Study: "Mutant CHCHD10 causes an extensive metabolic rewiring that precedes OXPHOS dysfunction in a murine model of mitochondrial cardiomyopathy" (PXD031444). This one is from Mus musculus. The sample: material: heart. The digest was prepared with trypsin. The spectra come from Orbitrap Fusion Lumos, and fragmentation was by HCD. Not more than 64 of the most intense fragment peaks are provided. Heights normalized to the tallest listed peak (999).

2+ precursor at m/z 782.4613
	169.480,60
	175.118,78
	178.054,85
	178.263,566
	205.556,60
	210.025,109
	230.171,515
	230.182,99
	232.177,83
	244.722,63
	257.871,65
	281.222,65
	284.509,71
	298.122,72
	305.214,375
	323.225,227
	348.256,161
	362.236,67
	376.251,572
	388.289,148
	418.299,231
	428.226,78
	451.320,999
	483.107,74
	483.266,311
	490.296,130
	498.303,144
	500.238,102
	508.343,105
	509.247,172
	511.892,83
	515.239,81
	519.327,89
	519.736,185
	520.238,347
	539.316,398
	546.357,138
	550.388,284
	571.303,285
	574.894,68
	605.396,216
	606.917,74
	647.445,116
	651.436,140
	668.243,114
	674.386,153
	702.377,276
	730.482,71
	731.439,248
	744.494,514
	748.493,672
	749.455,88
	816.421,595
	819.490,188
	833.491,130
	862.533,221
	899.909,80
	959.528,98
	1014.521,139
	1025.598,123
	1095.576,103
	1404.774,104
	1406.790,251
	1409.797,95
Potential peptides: {"[+304.2071]-AYYNPTVK[+304.2071]": "90%"}
PTMs: a TMTpro tag on the N-terminus and a TMTpro tag on K8
Chemical formula: C61[13C]14H116N12[15N]4O19
Theoretical neutral mass: 1562.8954 Da
Mass error: +8.1 ppm
Share of listed intensity explained: 42%
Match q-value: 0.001
Protein's organism: Mus musculus
Measured neutral mass: 1562.908 Da
Residues whose order the peaks leave open: none
Peak annotations: y1 (451.320); y2 (550.388); y3 (651.436); y4 (748.493); y5 (862.533); y6 (1025.598); b1 (376.251); b2 (539.316); b3 (702.377); b4 (816.421); b6 (1014.521); y4-H2O (730.482); b7-H2O (1095.576); a1 (348.256); a3 (674.386); tag ion (305.214)